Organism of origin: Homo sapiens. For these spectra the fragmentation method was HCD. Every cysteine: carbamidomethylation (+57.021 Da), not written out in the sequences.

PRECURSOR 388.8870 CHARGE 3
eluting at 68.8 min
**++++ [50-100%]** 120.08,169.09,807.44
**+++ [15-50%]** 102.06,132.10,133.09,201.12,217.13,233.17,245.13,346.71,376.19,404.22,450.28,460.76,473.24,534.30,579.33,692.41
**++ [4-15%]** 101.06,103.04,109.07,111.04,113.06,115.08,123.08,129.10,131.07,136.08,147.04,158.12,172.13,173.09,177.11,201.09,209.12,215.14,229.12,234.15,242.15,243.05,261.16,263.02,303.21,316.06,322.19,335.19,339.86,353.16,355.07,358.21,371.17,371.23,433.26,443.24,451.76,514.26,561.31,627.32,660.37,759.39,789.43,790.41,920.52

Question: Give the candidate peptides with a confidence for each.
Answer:
* PFLDIQ[+0.9840]KRF [very high]

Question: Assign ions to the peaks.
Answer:
  322.19 y2
  450.28 y3
  579.33 y4
  692.41 y5
  346.71 y5++
  807.44 y6
  404.22 y6++
  920.52 y7
  460.76 y7++
  534.30 y8++
  245.13 b2
  358.21 b3
  473.24 b4
  433.26 y3-NH3
  561.31 y4-H2O
  789.43 y6-H2O
  790.41 y6-NH3
  451.76 y7-H2O++
  217.13 a2
  201.12 int LD-CO
  229.12 int LD
  233.17 int FL-CO
  261.16 int FL
  371.23 int IQ[+0.9840]K
  376.19 int FLD
  120.08 imm. F